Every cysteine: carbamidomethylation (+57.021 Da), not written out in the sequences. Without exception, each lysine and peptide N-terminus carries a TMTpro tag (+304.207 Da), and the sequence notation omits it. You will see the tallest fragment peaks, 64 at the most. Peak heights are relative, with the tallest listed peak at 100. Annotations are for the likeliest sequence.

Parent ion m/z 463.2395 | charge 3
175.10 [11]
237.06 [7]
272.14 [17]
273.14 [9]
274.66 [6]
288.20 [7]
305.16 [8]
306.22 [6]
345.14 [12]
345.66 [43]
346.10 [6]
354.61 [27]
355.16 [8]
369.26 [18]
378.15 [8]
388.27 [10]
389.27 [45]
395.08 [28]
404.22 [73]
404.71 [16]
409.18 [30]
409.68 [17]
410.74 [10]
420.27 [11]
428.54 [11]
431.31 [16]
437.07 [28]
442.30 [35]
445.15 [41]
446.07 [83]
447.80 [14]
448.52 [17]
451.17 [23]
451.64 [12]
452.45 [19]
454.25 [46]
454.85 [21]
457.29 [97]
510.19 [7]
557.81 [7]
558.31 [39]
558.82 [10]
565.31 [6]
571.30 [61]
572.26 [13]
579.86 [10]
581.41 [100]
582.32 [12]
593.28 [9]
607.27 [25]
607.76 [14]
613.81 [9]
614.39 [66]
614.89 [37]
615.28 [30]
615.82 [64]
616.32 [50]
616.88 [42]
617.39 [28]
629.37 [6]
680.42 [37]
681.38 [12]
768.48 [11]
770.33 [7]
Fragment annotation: 175.10 -> y1 | 369.26 -> y3 | 571.30 -> y5 | 354.61 -> y6^2 | 237.06 -> y6^3 | 404.22 -> y7^2 | 452.45 -> b1 | 581.41 -> b2 | 680.42 -> b3 | 409.18 -> b4^2 | 510.19 -> b6^2 | 607.27 -> b8^2 | 457.29 -> precursor-18^3 | 572.26 -> y5 iso1 | 582.32 -> b2 iso1 | 681.38 -> b3 iso1
Best hit: FEVHSDGHR
Confidence: 0.99
PTMs: only the fixed ones; Formula: C54[13C]7H91N17[15N]2O18; Calculated mass: 1386.6965 Da; Error: +0.1 ppm; Matched intensity: 34%; Source protein: AB hydrolase-1 domain-containing protein (KY5_5029c, A0A291QEV7); Protein's organism: Streptomyces formicae; Precursor neutral mass: 1386.697 Da; Stretches of unproven order: S5-D6, G7-H8

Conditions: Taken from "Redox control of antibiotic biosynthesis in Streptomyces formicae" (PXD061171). Sample from Streptomyces formicae. Proteins were digested with trypsin. Recorded with CID fragmentation (instrument: Orbitrap Eclipse). Expect fragment mass errors of up to 0.5 m/z.